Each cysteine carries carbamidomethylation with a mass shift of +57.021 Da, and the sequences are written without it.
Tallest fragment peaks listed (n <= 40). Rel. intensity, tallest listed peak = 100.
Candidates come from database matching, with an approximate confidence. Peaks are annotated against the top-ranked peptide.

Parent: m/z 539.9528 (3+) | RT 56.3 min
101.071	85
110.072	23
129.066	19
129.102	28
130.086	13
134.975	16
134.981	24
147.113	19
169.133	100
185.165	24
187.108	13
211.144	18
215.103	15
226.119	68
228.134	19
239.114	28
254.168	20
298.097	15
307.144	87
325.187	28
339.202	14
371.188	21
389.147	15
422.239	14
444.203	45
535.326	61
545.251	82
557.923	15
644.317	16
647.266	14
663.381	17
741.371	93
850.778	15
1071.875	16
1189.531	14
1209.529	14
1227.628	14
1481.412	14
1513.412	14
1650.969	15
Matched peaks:
147.113  y1 +K
307.144  y2 +C
444.203  y3 +H
545.251  y4 +T
644.317  y5 +V
741.371  y6 +P
371.188  y6^2
211.144  b2 +LP
339.202  b3 +Q
535.326  b5 +PV
663.381  b6 +Q
129.102  y1-H2O
130.086  y1-NH3
187.108  internal VD-CO
215.103  internal VD
226.119  internal PQ
228.134  internal VQ
239.114  internal TH
298.097  internal HC
325.187  internal QPV
422.239  internal PQPV
101.071  imm. Q
110.072  imm. H
Peptide: LPQPVQVDPVTHCK
Assignment confidence: 99%
Mods: only the fixed ones; Elemental formula: C71H116N20O21S; Monoisotopic mass: 1616.8345 Da; Matched intensity: 69%; Order not fixed by the main ion series: L1-P2, P4-V5, V7-D8

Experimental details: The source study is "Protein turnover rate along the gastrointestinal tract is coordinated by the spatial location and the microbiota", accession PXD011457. Source species: Mus musculus. Protease used: trypsin. Fragmentation | HCD.